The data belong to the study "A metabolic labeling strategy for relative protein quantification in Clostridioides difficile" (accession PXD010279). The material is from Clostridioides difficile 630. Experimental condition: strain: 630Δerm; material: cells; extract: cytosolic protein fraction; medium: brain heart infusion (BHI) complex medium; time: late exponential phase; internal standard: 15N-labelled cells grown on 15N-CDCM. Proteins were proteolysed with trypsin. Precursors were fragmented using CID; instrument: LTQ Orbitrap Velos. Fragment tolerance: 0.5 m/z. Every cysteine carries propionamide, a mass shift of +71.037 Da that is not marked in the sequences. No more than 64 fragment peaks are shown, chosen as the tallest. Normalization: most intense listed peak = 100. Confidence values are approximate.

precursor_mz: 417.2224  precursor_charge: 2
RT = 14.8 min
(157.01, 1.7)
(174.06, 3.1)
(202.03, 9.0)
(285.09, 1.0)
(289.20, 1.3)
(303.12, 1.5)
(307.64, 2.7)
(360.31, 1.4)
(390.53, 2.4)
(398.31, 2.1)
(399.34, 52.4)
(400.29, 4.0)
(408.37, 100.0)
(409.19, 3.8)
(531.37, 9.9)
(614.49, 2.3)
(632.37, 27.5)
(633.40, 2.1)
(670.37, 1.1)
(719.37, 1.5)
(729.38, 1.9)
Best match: NSTIEAAK
Certainty: 99%
Theoretical neutral mass: 832.4290 Da
Precursor error: +1.4 ppm
Taxon: Clostridioides difficile
Annotated peaks: p-H2O++ at 408.37, y6 at 632.37, y5 at 531.37, b2 at 202.03, a2 at 174.06, y6-H2O++ at 307.64, y6-H2O at 614.49, y6 13C at 633.40, b4-H2O at 398.31, b3 at 303.12, y3 at 289.20, b3-H2O at 285.09